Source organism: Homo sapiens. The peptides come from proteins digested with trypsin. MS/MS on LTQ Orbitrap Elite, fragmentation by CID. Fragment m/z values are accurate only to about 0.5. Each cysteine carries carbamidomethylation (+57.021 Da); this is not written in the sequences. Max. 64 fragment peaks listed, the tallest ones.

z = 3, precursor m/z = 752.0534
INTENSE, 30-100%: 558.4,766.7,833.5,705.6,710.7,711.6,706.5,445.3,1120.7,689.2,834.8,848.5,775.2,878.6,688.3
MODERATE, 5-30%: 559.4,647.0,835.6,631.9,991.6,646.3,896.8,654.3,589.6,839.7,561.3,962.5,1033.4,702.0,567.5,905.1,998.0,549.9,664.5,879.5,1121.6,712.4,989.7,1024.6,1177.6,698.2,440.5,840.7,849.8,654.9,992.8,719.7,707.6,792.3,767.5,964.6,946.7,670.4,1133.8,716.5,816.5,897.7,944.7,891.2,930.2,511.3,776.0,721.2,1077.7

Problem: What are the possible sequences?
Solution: SPFLSMESIEKGLECLAKSK (confidence 99%)

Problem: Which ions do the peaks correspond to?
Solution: 445.3 b4+, 561.3 b10++, 567.5 y10++, 631.9 y11++, 654.3 b12++, 688.3 y12++, 710.7 b13++, 775.2 b14++, 792.3 b7+, 962.5 y17++, 1133.8 y10+

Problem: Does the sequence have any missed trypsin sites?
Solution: Missed cleavages: 2; C-terminal to K11 and K18.

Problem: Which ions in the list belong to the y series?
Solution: y10, y11, y12 and y17.

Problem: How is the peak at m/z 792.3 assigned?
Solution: The peak at m/z 792.3 belongs to b7+, i.e. the first 7 residues (SPFLSME), charge 1+.